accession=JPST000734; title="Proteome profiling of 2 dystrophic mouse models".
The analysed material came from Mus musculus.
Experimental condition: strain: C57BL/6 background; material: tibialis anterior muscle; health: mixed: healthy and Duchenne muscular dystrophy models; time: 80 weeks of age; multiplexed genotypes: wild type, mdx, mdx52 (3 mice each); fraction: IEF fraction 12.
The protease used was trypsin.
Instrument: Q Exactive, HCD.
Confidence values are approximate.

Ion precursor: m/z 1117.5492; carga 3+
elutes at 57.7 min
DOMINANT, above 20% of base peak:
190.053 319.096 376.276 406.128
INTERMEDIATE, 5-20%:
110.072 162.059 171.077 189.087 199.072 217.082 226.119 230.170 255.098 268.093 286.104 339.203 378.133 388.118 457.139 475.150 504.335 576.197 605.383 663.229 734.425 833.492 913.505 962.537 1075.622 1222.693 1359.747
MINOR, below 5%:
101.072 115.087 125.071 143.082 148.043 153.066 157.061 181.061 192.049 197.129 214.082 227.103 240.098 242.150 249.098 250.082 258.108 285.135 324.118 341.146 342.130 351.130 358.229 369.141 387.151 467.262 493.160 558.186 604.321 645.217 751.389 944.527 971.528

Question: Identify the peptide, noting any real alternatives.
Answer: [Acetyl]-M[Oxidation]ESSTSSSGSALGAVDPQLQHFIEVETQK[TMT6plex] [firm, 99%]

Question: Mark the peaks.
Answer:
101.072  immonium Q
110.072  immonium H
162.059  a1
171.077  int(ST-H2O)
189.087  int(ST)
190.053  b1
199.072  int(ES-H2O)
217.082  int(ES)
226.119  int(PQ)
230.170  whole tag
242.150  int(QL)
255.098  b2-CH4SO
285.135  int(HF)
319.096  b2
339.203  int(PQL)
341.146  int(DPQ)
342.130  b3-CH4SO
376.276  y1
378.133  a3
388.118  b3-H2O
406.128  b3
467.262  int(PQLQ)
475.150  b4-H2O
493.160  b4
504.335  y2
576.197  b5-H2O
604.321  int(PQLQH)
605.383  y3
663.229  b6-H2O
734.425  y4
751.389  int(PQLQHF)
833.492  y5
913.505  y13++
944.527  y6-H2O
962.537  y6
1075.622  y7
1222.693  y8
1359.747  y9

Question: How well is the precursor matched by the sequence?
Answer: With a calculated m/z of 1117.5468, the error comes to +2.1 ppm.